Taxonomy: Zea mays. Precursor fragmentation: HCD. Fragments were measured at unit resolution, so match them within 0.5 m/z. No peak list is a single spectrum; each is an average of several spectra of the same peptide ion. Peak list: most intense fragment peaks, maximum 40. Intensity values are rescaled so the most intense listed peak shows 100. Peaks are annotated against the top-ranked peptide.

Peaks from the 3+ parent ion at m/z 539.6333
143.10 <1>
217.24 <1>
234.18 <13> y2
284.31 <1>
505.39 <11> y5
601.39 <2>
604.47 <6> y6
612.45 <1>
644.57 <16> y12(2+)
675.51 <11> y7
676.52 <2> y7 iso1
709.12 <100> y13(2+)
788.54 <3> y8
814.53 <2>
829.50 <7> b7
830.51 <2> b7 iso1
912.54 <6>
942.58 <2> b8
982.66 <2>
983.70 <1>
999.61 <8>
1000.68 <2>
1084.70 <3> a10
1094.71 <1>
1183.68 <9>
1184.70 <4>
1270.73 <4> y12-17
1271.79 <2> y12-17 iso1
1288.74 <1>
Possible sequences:
1) SIEEDRVIAVSLASK 0.99
Mods: none; Share of listed intensity explained: 81%; Bond coverage: 7 of 14; Order taken from the database: S1-I2, E4-V7, S11-A13, S14-K15